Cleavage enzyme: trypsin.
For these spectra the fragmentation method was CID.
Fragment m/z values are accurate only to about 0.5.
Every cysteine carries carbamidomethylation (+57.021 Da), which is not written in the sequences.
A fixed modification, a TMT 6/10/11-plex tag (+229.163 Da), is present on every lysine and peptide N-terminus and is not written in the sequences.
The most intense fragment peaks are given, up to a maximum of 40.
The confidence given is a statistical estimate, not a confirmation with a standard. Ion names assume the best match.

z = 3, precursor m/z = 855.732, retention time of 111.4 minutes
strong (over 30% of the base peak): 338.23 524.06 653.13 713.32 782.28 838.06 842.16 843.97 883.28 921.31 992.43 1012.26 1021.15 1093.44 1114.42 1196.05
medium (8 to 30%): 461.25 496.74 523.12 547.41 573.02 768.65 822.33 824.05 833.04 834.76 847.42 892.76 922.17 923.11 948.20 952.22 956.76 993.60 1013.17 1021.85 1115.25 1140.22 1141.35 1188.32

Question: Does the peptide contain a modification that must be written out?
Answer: The answer is no.

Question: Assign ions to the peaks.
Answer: y2 at 338.23; b6^2+ at 461.25; b7^2+ at 496.74; y3 at 524.06; b8^2+ at 547.41; y4 at 653.13; b11^2+ at 713.32; y5 at 782.28; b5 at 822.33; b13-H2O^2+ at 833.04; b13^2+ at 842.16; y6 at 883.28; b14^2+ at 892.76; b6 at 921.31; b6 isotope at 922.17; b15^2+ at 956.76; b7 at 992.43; b7 isotope at 993.60; y7 at 1012.26; y7 isotope at 1013.17; b16^2+ at 1021.15; b8 at 1093.44; b17^2+ at 1114.42; y8 at 1140.22; b18^2+ at 1196.05

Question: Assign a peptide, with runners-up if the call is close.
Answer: TQYEAVATSNMQETEEWYR (prob. 99%)

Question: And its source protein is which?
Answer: Glial fibrillary acidic protein (Gfap, P03995, Mus musculus), residues 237 to 255.

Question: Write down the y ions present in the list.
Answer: y2, y3, y4, y5, y6, y7 and y8.